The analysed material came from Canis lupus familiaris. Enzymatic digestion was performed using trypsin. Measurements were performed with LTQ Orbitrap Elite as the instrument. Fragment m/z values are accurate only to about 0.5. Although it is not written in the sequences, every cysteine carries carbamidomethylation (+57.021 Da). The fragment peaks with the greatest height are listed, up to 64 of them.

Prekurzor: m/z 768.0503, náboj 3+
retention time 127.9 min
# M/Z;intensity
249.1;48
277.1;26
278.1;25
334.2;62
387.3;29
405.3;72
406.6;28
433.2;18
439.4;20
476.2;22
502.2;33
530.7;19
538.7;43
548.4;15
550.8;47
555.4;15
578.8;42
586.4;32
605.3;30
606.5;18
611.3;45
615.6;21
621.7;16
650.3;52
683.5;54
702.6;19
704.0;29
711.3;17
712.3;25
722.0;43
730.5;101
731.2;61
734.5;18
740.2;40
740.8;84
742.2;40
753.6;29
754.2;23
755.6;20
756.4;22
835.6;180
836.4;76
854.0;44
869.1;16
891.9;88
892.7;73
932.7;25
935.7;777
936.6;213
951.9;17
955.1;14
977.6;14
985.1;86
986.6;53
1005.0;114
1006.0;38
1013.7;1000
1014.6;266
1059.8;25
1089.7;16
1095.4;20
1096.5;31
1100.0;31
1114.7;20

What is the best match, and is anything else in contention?
LYGVSLCQAILDETKGDYEK
ID confidence: 99%
Other contenders: n/a

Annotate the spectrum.
| m/z | ion |
|---|---|
| 249.1 | a(2) |
| 277.1 | b(2) |
| 334.2 | b(3) |
| 502.2 | b(5)-H2O |
| 611.3 | y(5) |
| 730.5 | y(19)^3 |
| 835.6 | y(14)^2 |
| 891.9 | y(15)^2 |
| 932.7 | b(17)^2 |
| 935.7 | y(16)^2 |
| 985.1 | y(17)^2 |
| 1013.7 | y(18)^2 |

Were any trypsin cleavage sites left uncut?
1: after K15.

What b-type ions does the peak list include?
b2, b3 and b17.

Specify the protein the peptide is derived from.
Annexin (A0A8C0Q5K3), residues 340 to 359; number of other genes with the same peptide: 1.